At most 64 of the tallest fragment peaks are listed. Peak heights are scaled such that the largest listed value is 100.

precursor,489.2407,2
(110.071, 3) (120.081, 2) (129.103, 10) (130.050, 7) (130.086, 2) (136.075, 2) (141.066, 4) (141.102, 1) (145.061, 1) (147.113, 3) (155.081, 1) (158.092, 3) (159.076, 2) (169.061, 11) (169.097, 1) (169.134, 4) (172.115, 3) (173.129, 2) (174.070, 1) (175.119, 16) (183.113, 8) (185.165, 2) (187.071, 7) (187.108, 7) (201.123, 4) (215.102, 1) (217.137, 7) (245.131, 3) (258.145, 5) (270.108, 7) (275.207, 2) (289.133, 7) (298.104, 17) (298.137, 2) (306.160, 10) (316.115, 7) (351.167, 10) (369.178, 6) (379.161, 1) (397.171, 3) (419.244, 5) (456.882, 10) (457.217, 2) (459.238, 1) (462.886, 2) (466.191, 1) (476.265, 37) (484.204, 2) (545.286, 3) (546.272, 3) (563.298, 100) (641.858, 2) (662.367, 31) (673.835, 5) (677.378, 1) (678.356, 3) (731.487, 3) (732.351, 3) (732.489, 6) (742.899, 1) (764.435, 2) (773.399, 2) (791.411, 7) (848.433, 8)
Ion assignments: 175.119 [y(1)], 306.160 [y(2)], 419.244 [y(3)], 476.265 [y(4)], 563.298 [y(5)], 662.367 [y(6)], 791.411 [y(7)], 848.433 [y(8)], 187.071 [b(2)], 316.115 [b(3)], 158.092 [y(1)-NH3], 289.133 [y(2)-NH3], 459.238 [y(4)-NH3], 545.286 [y(5)-H2O], 546.272 [y(5)-NH3], 773.399 [y(7)-H2O], 169.061 [b(2)-H2O], 298.104 [b(3)-H2O], 397.171 [b(4)-H2O], 484.204 [b(5)-H2O], 159.076 [a(2)], 145.061 [int(SG)], 169.097 [int(VS-H2O)], 187.108 [int(VS)], 217.137 [int(LM-CO)], 245.131 [int(LM)], 258.145 [int(SGL)]
Candidate: EGEVSGLMR [0.99]
Mods: none; Elemental formula: C39H68N12O15S; Error: +2.1 ppm; Share of listed intensity explained: 70%; Bonds covered: 8 of 8; From protein: Transcription intermediary factor 1-beta (TRIM28, Q13263); Neutral mass: 976.467 Da; Residues the ladder does not order: none

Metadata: Sample organism: Homo sapiens. Fragmentation was done with HCD.